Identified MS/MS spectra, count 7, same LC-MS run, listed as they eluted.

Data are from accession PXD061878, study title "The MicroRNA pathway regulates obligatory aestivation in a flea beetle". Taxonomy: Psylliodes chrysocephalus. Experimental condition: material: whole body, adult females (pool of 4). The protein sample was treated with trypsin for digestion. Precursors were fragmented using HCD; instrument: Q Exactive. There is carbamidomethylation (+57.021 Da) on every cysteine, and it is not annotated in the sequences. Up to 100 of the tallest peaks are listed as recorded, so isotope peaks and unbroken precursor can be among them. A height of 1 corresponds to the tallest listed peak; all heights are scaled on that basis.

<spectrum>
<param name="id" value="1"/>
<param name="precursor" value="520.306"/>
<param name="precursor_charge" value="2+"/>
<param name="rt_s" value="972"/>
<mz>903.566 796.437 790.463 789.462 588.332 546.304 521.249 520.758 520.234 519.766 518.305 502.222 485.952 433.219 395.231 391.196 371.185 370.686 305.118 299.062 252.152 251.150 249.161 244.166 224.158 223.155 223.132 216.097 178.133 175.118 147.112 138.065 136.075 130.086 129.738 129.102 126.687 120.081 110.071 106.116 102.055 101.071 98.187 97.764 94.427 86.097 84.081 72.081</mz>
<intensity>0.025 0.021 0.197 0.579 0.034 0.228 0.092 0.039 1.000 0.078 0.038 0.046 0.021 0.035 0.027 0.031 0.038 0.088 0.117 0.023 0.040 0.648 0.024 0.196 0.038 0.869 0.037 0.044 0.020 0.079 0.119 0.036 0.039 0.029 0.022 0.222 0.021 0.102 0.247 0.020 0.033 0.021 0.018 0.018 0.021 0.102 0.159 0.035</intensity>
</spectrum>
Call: HIPPTHLPK - fairly confident
Annotated peaks:
ion	m/z
a2	223.155
b2	251.150
y7	789.462
H immonium	110.071
b5	546.304
y1-H2O	129.102
y7 M+1	790.463
y2	244.166
K-NH3 immonium	84.081
y1	147.112
L/I immonium	86.097
b2 M+1	252.152
a2 M+1	224.158
a5	518.305
b4++	223.132
int PPTH	433.219
y1-NH3	130.086
y7++	395.231
b7	796.437

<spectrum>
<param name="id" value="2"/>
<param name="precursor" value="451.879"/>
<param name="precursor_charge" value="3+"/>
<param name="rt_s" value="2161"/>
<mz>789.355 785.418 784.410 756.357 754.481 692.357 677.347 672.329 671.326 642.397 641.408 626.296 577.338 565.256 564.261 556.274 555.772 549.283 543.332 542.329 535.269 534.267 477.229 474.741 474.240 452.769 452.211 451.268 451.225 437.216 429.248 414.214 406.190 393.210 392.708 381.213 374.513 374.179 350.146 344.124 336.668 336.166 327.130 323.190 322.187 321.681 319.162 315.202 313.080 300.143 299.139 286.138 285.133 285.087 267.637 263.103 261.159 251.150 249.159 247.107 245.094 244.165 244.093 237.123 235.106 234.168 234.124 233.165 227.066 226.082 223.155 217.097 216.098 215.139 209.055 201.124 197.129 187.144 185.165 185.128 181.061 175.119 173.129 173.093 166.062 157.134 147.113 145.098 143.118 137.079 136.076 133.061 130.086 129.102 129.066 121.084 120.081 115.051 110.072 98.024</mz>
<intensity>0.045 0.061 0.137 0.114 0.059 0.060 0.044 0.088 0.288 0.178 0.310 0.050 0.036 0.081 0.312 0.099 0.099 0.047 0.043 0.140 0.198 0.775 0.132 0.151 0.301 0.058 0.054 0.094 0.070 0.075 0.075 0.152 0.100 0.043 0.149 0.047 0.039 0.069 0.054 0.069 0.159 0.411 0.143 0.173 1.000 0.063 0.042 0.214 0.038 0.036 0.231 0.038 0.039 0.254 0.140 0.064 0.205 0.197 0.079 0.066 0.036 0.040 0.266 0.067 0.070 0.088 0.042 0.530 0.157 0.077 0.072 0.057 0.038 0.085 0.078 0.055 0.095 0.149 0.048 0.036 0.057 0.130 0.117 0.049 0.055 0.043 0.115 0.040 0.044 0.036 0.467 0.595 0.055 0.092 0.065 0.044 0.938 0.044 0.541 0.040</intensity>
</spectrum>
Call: DQYYLHPDFR - confident
Annotated peaks:
ion	m/z
y2	322.187
F immonium	120.081
y4	534.267
H immonium	110.072
Y immonium	136.076
y5++	336.166
y7++	474.240
y5	671.326
b2	244.093
y4 M+1	535.269
int LH	251.150
y2 M+1	323.190
y5++ M+1	336.668
b2-NH3	227.066
int YLH	414.214
y7++ M+1	474.741
y6++	392.708
y4++	267.637
y6	784.410
y1	175.119
y8++ M+1	556.274
y8++	555.772
y5 M+1	672.329
b2-H2O	226.082
y3	437.216
int LH-CO	223.155
int DF-CO	235.106
int DF	263.103
y6 M+1	785.418
int HPD	350.146
F immonium M+1	121.084
y6++ M+1	393.210
a2	216.098
Y immonium M+1	137.079
b2 M+1	245.094

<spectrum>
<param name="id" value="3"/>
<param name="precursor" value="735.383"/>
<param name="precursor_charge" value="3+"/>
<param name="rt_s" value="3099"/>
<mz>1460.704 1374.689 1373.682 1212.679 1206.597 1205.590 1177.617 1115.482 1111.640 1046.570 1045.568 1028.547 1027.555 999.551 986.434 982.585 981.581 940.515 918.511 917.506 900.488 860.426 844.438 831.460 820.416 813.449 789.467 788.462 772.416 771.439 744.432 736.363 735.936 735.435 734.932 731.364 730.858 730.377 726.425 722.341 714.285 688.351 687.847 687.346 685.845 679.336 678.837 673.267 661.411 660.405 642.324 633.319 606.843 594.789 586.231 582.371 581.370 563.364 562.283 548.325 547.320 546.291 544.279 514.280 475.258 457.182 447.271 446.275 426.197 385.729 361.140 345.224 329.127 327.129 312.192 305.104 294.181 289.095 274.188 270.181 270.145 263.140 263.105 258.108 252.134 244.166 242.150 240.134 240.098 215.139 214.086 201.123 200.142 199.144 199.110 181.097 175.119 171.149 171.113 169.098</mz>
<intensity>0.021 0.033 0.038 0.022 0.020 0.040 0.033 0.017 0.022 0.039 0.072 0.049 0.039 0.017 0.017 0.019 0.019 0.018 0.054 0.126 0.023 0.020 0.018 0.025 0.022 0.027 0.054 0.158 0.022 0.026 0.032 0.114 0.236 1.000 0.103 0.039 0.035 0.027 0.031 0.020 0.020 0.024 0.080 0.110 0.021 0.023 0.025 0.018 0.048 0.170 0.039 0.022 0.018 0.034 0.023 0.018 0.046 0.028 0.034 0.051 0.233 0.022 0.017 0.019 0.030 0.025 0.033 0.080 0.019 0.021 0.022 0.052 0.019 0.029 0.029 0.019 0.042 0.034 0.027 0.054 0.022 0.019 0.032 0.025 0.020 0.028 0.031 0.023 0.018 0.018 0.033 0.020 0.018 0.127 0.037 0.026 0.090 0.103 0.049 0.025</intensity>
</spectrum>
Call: VVAPTIYSPACQEQLTTAVR - confident
Annotated peaks:
ion	m/z
y5	547.320
y6	660.405
y7	788.462
b2	199.144
y8	917.506
y12++	687.346
a2	171.149
y1	175.119
y12++ M+1	687.847
y4	446.275
y9	1045.568
b3	270.181
y7 M+1	789.467
y8 M+1	918.511
y3	345.224
y5 M+1	548.325
int VA	171.113
y6 M+1	661.411
b6	581.370
int PTI-H2O	294.181
y10	1205.590
y9-H2O	1027.555
y9 M+1	1046.570
y13++ M+1	731.364
y12	1373.682
int PT	199.110
y13++	730.858
int CQ	289.095
y10-NH3++	594.789
int PTIYS	562.283
y12 M+1	1374.689
b7	744.432
b7-H2O	726.425
int QL	242.150
int PTIY	475.258
int PTI	312.192
y2	274.188
b8-H2O	813.449
y7-NH3	771.439
int PT-H2O	181.097
b8	831.460
int AP	169.098
y12-NH3++	678.837
int QE	258.108
y12++ M+2	688.351
int PACQE	586.231
y12-NH3++ M+1	679.336
int APT	270.145
y13	1460.704
y7-H2O++	385.729
y10 M+1	1206.597
int PACQEQ	714.285
int APT-H2O	252.134
y15-NH3++	860.426
y9-H2O++	514.280
int PAC	329.127
b6 M+1	582.371
int TI	215.139
int QE-H2O	240.098
b10	999.551

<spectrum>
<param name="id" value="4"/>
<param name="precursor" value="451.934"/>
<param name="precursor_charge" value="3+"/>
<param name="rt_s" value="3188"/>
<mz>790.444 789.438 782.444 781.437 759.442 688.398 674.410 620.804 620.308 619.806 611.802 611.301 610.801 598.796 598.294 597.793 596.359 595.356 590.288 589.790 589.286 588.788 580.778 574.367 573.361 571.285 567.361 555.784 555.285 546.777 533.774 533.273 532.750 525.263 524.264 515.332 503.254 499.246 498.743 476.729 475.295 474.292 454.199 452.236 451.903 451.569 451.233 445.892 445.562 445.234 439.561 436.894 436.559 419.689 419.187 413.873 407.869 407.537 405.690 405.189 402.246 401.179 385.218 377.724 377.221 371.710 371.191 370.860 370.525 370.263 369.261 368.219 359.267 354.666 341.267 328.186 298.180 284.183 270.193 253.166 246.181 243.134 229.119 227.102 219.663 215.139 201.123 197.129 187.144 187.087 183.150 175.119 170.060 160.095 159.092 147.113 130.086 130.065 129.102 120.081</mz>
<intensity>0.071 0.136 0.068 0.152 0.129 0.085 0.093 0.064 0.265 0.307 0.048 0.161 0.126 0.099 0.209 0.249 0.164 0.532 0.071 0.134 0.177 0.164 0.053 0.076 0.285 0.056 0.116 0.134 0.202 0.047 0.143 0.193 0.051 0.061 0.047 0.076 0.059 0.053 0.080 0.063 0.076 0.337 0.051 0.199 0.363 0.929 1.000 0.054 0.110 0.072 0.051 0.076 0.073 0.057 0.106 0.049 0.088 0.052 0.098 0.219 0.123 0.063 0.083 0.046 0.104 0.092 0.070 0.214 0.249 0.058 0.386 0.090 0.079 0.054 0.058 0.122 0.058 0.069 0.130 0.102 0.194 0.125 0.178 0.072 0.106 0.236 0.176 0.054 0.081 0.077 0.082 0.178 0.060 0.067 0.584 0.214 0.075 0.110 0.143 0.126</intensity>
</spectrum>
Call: LRVPEWVDIVK - confident
Annotated peaks:
ion	m/z
W immonium	159.092
b5	595.356
b3	369.261
y4	474.292
y5	573.361
y1	147.113
y2	246.181
b5 M+1	596.359
b6	781.437
y1-H2O	129.102
b2	270.193
y6	759.442
int VDI	328.186
a5	567.361
b2-NH3	253.166
y6-NH3++	371.710
y3	359.267
y5 M+1	574.367
y4 M+1	475.295
y1-NH3	130.086
b6 M+1	782.444
W immonium M+1	160.095
int WVD	401.179
a3	341.267
b3 M+1	370.263
b5++	298.180

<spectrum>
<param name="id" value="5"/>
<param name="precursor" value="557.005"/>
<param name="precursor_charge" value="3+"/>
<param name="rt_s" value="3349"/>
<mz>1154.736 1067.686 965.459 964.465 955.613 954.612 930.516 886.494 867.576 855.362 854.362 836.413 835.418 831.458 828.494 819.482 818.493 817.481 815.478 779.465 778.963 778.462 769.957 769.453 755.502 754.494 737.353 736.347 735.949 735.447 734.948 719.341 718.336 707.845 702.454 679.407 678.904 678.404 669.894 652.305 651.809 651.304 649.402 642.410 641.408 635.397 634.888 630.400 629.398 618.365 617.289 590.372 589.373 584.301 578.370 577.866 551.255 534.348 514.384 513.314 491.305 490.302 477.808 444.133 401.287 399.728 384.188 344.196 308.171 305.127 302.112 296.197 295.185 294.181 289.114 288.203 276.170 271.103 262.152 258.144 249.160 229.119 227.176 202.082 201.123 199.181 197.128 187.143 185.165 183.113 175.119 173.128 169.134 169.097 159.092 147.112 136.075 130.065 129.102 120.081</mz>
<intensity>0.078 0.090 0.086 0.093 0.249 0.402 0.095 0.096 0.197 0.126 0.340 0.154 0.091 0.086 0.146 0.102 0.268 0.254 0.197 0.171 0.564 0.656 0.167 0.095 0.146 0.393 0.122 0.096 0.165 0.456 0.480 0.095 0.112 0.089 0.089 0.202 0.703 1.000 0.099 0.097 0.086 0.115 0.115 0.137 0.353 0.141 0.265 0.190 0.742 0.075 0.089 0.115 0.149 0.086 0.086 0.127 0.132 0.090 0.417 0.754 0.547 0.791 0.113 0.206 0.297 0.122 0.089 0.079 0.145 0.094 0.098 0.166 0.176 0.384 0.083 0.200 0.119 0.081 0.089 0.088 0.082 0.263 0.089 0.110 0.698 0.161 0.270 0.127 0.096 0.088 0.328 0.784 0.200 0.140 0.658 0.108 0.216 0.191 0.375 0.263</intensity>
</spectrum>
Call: LSLSNSLSILKPLQR - confident
Annotated peaks:
ion	m/z
y12++	678.404
a2	173.128
y4	513.314
y12++ M+1	678.904
b2	201.123
y14++	778.462
y14++ M+1	778.963
y13++	734.948
y13++ M+1	735.447
y8	954.612
y6	754.494
y5	641.408
y1	175.119
y11++	634.888
y8 M+1	955.613
y12++ M+2	679.407
y7	867.576
y14++ M+2	779.465
y14-H2O++ M+1	769.957
b3-H2O	296.197
y13++ M+2	735.949
y6 M+1	755.502
y5 M+1	642.410
y10++	577.866
y8++	477.808
y12-NH3++	669.894
y14-H2O++	769.453
y9++	534.348
y9	1067.686
b2-H2O	183.113
b6-H2O	584.301
y10++ M+1	578.370
int SNS	289.114
int SNS-H2O	271.103
b12-H2O++	618.365
Likely interfering peptide: FKEETTIDLVPVFK [z=3] - y1 147.112, b2 276.170, y2 294.181, y4 490.302, y5 589.373, y6 702.454, b6 736.347, y7 817.481, b8 964.465

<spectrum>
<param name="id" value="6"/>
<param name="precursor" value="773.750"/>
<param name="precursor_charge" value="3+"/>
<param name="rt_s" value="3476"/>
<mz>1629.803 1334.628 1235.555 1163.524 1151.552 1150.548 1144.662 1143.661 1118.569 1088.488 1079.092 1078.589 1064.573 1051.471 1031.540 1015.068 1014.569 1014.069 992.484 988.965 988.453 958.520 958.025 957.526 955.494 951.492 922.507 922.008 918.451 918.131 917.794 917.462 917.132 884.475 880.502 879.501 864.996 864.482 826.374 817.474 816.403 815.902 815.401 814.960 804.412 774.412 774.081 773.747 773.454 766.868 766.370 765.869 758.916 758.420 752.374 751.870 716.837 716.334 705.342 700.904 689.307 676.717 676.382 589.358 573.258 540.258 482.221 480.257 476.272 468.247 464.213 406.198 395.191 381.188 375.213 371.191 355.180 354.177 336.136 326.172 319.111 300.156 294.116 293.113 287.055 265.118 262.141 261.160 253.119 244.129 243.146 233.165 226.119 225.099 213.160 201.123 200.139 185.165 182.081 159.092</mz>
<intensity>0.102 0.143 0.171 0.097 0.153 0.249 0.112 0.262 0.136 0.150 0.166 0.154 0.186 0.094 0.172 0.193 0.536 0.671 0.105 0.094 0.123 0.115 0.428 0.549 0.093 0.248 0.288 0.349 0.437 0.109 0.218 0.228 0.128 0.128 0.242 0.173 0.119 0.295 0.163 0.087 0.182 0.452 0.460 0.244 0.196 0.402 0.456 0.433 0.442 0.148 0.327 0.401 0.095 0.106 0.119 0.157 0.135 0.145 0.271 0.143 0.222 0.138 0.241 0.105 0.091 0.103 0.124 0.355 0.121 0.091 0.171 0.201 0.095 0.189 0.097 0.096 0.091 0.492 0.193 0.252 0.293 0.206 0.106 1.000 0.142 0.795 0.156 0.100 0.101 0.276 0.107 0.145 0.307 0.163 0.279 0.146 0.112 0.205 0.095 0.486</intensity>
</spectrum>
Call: YELADVLDKEPTKLDITIDK - confident
Annotated peaks:
ion	m/z
b2	293.113
a2	265.118
y18++	1014.069
y17++	957.526
y18++ M+1	1014.569
precursor+++ M+1	774.081
precursor+++	773.747
y17++ M+1	958.025
precursor+++ M+2	774.412
y16++	922.008
y15++	864.482
y16++ M+1	922.507
y2-H2O	244.129
y10	1143.661
y14++	814.960
y18+++	676.382
int LAD	300.156
b3	406.198
b7	804.412
y18++ M+2	1015.068
y19++ M+1	1079.092
y2	262.141
y19++	1078.589
y12++	700.904
y18+++ M+1	676.717
y4	476.272
y17++ M+2	958.520
y10 M+1	1144.662
y13++	758.420
b2 M+1	294.116
y5	589.358
y13++ M+1	758.916
y7	817.474

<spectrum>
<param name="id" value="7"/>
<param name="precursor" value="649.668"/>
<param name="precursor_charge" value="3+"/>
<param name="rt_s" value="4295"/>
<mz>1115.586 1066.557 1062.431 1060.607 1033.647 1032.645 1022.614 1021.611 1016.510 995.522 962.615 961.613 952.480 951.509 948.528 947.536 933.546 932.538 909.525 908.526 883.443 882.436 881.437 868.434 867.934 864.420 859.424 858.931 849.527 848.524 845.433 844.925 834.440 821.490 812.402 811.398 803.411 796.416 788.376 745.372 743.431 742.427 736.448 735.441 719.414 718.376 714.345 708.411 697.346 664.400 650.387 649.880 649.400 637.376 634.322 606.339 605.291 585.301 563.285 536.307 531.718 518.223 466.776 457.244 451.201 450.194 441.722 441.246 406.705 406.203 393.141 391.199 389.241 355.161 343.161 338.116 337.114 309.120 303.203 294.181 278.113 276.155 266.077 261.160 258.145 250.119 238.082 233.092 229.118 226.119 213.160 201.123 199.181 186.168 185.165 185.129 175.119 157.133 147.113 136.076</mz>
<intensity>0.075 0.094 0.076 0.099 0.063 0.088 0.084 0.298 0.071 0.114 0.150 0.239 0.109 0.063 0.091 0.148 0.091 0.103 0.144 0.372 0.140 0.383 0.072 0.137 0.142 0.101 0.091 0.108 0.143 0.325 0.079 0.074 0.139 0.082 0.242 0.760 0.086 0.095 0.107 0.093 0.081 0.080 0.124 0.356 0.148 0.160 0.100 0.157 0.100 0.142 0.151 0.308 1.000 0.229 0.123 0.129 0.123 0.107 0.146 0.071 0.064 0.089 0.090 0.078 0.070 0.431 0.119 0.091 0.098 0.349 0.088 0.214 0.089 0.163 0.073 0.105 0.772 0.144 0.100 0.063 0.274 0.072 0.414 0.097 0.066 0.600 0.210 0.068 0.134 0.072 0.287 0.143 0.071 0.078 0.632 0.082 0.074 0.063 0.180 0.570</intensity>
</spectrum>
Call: IVYNDLYAIAPEQYFK - confident
Annotated peaks:
ion	m/z
y6	811.398
a2	185.165
Y immonium	136.076
y7	882.436
y6++	406.203
b2	213.160
y6 M+1	812.402
y1	147.113
int PEQ	355.161
b6	718.376
y7 M+1	883.443
b5	605.291
y7++	441.722
y8	995.522
b8	952.480
y4	585.301
b7-NH3	864.420
y5	714.345
y6++ M+1	406.705
y9	1066.557
int PEQY	518.223
int YND	393.141
a2 M+1	186.168
y3	457.244
int NDL	343.161
b7	881.437
y2	294.181